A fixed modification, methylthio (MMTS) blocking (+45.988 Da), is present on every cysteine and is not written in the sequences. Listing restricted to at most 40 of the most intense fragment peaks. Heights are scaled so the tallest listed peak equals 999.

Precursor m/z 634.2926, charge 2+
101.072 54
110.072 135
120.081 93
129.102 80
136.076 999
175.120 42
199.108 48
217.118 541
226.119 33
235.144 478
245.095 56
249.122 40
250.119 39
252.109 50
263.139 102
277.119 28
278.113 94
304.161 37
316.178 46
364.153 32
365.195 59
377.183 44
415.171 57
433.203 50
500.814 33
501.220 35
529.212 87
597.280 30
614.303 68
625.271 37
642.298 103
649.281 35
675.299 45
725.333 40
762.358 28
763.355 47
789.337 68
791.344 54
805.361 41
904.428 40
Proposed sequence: VYNYNHLM(ox)PT - almost certain
Modifications: oxidation on M8
Elemental formula: C57H82N14O17S
Calculated monoisotopic mass: 1266.5703 Da
Error: +0.3 ppm
Share of listed intensity explained: 75%
Bond coverage: 6 of 9
Precursor neutral mass: 1266.571 Da
Cleavage: one end was not made by the enzyme
Order not shown by the fragments: V1-Y2, Y4-N5, P9-T10
Peak assignments: 110.072: imm H, 136.076: imm Y, 199.108: y2-H2O, 217.118: y2, 235.144: a2, 245.095: internal-M(ox)P, 250.119: internal-YN-CO, 252.109: internal-NH, 263.139: b2, 278.113: internal-YN, 364.153: y3, 365.195: internal-NHL, 377.183: b3, 415.171: internal-YNH, 529.212: internal-NYNH, 614.303: y5, 763.355: a6, 791.344: b6, 904.428: b7

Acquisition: Sample origin: Homo sapiens. Sample conditions: material: nuclear extract of leukemia cells; treatment: anti-BRD4 pull-down; extract: BRD4 immunopurification, on-bead digest. enzyme=trypsin. Spectra from Q Exactive, fragmentation method HCD.